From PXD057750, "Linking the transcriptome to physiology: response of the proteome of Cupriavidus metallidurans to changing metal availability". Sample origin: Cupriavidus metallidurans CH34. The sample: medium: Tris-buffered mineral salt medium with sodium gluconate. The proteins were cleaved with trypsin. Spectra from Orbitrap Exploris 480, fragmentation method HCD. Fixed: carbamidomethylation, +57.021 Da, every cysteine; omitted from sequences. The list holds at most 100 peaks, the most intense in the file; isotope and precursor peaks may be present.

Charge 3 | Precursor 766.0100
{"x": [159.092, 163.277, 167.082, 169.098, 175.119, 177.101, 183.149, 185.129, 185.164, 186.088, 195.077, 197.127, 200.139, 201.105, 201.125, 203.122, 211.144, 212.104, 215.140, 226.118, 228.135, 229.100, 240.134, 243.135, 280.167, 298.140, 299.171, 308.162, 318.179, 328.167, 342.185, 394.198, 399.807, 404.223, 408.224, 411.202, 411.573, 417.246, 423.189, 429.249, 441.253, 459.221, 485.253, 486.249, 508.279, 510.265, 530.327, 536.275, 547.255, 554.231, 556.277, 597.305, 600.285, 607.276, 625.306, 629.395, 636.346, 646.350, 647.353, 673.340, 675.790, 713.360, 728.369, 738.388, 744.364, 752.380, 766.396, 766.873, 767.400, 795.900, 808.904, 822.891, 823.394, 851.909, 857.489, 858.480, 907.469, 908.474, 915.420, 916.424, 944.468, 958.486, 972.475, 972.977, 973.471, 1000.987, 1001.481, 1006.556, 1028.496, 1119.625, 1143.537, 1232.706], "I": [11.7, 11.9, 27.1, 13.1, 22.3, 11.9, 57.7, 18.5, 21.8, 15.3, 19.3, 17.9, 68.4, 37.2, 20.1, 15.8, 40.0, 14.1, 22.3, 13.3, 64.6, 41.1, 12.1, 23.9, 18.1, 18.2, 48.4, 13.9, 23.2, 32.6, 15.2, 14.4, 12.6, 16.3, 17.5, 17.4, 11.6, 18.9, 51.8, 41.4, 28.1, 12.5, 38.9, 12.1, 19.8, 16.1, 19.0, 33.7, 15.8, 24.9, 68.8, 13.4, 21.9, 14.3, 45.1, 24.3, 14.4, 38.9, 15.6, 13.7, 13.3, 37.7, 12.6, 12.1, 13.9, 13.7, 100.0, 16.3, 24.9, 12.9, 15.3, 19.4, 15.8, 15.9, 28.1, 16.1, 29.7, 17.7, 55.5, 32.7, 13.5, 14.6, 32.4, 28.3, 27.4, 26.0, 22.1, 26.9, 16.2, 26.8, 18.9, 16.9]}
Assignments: 175.12 (y1); 485.25 (y3); 600.29 (y4); 713.36 (y5); 915.42 (y7); 1028.50 (y8); 1143.54 (y9); 243.14 (b2); 215.14 (a2); 916.42 (y7+i)
Likeliest peptide: LEMECFIETDLSDLDFYR (0.90)
Explained intensity: 13%
Bonds covered: 8 of 17
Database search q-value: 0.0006
Protein: Plasmid partition protein (parB, Q1LAZ7)